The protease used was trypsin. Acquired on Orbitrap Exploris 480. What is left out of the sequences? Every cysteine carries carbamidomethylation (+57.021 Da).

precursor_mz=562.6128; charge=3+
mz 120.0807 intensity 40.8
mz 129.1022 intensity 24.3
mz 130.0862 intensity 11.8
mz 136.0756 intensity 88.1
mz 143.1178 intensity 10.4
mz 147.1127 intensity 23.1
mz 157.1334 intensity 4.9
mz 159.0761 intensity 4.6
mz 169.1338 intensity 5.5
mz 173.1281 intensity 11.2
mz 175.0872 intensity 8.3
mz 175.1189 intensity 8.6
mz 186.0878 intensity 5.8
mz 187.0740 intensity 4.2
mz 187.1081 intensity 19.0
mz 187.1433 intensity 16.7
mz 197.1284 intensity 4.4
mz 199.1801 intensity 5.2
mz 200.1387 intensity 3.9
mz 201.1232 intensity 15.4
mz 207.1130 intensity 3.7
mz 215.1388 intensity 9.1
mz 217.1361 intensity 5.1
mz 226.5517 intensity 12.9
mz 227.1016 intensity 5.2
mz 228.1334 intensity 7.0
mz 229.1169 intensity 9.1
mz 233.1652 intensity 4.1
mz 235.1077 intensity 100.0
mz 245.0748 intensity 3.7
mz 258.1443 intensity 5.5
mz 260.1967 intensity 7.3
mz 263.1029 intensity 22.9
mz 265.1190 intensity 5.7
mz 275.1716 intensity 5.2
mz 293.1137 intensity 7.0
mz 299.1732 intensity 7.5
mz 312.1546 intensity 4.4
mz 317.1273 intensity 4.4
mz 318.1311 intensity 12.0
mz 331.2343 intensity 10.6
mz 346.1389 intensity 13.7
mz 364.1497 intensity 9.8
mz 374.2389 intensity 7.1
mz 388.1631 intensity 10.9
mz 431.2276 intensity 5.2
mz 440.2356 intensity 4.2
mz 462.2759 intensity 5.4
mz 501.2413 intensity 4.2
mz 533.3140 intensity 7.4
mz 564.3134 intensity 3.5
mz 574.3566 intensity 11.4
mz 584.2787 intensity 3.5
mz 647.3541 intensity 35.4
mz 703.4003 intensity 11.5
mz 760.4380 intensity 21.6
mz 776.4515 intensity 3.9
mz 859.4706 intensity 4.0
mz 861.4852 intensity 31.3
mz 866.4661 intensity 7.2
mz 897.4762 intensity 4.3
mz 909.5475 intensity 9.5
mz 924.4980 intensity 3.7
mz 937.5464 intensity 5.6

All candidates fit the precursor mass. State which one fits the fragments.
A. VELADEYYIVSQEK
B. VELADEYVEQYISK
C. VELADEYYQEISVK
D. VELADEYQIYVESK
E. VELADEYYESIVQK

Select E (VELADEYYESIVQK). A count of matched b and y ions gives 4 for A, 3 for B, 4 for C, 3 for D and 7 for E.

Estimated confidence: 0.99
Interpreted peaks:
mz,ion
136.0756,immonium Y
129.1022,y1-H2O
147.1127,y1
201.1232,a2
130.0862,y1-NH3
703.4003,y6
574.3566,y5
229.1169,b2
866.4661,y7
374.2389,y3
258.1443,y2-NH3
275.1716,y2